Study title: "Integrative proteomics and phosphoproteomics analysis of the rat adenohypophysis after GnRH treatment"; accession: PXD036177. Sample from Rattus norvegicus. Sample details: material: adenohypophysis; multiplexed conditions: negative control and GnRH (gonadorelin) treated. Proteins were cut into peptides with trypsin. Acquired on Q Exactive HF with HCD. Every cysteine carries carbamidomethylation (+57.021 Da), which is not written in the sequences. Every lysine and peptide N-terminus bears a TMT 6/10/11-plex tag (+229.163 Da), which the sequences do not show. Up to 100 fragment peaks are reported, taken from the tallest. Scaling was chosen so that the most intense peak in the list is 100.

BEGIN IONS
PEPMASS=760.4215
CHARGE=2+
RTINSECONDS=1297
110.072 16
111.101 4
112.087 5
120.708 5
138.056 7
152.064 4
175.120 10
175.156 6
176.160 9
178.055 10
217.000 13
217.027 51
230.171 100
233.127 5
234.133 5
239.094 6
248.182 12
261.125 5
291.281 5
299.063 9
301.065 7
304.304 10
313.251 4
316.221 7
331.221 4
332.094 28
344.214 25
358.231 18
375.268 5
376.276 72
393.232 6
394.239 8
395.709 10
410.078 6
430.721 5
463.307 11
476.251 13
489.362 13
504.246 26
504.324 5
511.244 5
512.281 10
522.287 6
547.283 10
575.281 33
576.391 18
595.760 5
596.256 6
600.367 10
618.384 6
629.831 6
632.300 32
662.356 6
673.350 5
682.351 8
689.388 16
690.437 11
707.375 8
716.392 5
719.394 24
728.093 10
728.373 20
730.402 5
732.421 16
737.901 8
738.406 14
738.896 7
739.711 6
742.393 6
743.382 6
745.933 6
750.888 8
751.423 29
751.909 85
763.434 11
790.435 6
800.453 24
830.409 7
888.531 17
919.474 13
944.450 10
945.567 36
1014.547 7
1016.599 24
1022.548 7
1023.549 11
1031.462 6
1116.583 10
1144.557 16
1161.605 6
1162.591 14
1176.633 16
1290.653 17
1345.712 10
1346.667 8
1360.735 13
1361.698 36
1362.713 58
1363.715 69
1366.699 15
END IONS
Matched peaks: 230.171 (whole tag), 751.909 (precursor-NH3^2), 376.276 (y1), 945.567 (y7), 575.281 (b3), 632.300 (b4), 751.423 (precursor-H2O^2), 504.246 (b2), 344.214 (b1), 1016.599 (y8), 576.391 (y3), 888.531 (y6), 1144.557 (b9), 1176.633 (y9), 489.362 (y2), 476.251 (a2), 690.437 (y4), 944.450 (b7), 547.283 (a3), 830.409 (b6), 316.221 (a1), 1031.462 (b8)
Candidate: NCAGPTNSLK 99%
PTMs: only the fixed ones
Theoretical neutral mass: 1518.8230 Da
Precursor mass error: +3.6 ppm
Intensity explained: 41%
Bond coverage: 8 of 9
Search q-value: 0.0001
Species: Rattus norvegicus